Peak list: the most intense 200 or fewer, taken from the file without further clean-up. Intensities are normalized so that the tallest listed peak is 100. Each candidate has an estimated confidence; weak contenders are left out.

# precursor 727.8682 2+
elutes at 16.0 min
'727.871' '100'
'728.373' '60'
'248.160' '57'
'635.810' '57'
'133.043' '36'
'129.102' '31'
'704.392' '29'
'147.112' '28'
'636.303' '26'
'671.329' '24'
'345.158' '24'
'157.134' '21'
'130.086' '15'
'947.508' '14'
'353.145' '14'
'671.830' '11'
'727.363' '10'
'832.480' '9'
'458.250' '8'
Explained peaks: 147.112 = y1+, 248.160 = y2+, 704.392 = y7+, 832.480 = y8+, 947.508 = y9+, 635.810 = y11++, 671.329 = y12++, 345.158 = b3+, 129.102 = y1-H2O+, 130.086 = y1-NH3+, 157.134 = a2+, 727.871 = parent++, 133.043 = imm. C(cam), 671.830 = y12++ 13C, 728.373 = parent++ 13C
Possible identities: {"LAC[Carbamidomethyl]YDKAAQSVTK": "99%"}
Monoisotopic mass: 1453.7235 Da
Precursor mass error: -1.1 ppm
Explained intensity: 90%
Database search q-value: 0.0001
Source protein: Uncharacterized protein (CCNA_02913, A0A0H3CDE9)
Order not fixed by the main ion series: A7-V11

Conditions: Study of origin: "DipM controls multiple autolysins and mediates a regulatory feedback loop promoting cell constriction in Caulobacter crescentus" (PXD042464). Source organism: Caulobacter vibrioides. Digestion protease: trypsin. Acquisition: HCD on Q Exactive Plus.